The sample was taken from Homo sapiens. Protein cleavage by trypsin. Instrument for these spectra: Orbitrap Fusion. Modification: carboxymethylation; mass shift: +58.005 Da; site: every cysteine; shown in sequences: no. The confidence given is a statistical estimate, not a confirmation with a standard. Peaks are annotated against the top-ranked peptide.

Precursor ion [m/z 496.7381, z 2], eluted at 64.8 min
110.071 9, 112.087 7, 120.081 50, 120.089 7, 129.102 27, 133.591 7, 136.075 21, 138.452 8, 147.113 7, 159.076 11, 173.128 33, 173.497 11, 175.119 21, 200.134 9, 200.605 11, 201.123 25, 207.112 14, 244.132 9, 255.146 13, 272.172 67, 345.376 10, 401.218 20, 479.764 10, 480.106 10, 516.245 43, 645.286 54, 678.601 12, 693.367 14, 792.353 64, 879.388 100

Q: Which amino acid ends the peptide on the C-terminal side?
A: Arginine, R.

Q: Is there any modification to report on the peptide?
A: No modification to report.

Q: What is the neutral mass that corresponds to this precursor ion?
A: Result 991.462 Da; calc: (m/z − 1.00728) × 2.

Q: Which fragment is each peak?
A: 175.119 -> y(1) +R, 272.172 -> y(2) +P, 401.218 -> y(3) +E, 516.245 -> y(4) +D, 645.286 -> y(5) +E, 792.353 -> y(6) +F, 879.388 -> y(7) +S, 201.123 -> b(2) +IS, 255.146 -> y(2)-NH3, 173.128 -> a(2), 112.087 -> imm. R-NH3, 120.081 -> imm. F

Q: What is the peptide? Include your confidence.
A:
1. ISFEDEPR (confidence 99%)

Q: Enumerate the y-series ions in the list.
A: y1, y2, y3, y4, y5, y6 and y7.

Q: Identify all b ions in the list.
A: b2.